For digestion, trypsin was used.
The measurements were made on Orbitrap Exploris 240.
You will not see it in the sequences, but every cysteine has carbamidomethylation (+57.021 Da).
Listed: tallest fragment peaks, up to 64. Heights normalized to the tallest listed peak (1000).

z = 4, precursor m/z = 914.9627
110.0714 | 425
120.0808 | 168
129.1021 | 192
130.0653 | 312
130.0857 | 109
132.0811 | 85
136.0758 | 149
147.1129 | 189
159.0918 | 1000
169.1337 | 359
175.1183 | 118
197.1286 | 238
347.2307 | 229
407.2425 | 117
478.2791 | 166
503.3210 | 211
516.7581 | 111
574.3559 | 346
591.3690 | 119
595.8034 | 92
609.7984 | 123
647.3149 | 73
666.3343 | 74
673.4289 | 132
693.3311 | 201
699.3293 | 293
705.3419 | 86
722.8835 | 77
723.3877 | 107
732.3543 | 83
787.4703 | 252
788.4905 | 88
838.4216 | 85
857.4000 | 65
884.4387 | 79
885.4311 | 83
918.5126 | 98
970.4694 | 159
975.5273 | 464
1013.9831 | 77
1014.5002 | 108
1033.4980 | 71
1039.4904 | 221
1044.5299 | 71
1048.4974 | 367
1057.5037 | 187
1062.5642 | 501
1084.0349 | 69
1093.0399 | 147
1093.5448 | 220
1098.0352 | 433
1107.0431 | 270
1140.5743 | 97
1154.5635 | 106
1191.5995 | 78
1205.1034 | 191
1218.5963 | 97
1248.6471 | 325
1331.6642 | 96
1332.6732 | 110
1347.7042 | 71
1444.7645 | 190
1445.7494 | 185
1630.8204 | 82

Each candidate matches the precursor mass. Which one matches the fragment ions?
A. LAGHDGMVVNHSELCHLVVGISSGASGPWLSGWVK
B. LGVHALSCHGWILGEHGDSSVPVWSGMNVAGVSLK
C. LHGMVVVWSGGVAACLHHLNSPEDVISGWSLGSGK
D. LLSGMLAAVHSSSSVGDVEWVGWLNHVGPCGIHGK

Answer: B

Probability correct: 99%
Fragment annotation: 159.0918 [immonium W], 1062.5642 [y11], 975.5273 [y10], 1098.0352 [b21-H2O^2], 110.0714 [immonium H], 1048.4974 [b20-H2O^2], 169.1337 [int VP-CO], 574.3559 [y6], 1248.6471 [y12], 1107.0431 [b21^2], 787.4703 [y8], 197.1286 [int VP], 347.2307 [y3], 503.3210 [y5], 129.1021 [y1-H2O], 1205.1034 [b23^2], 1444.7645 [b13], 147.1129 [y1], 1057.5037 [b20^2], 478.2791 [b5], 970.4694 [b18^2], 673.4289 [y7], 609.7984 [b11^2], 591.3690 [b6], 407.2425 [b4], 516.7581 [b10^2], 1332.6732 [y26-H2O^2], 130.0857 [y1-NH3], 1014.5002 [b10-H2O], 723.3877 [b13^2 isotope], 1154.5635 [y23-H2O^2], 918.5126 [y9], 1218.5963 [b11], 1331.6642 [b12], 705.3419 [b20^3], 838.4216 [b8], 1630.8204 [b15], 884.4387 [b16^2], 1013.9831 [b19^2], 722.8835 [b13^2], 666.3343 [b12^2], 647.3149 [b18^3], 1347.7042 [y13]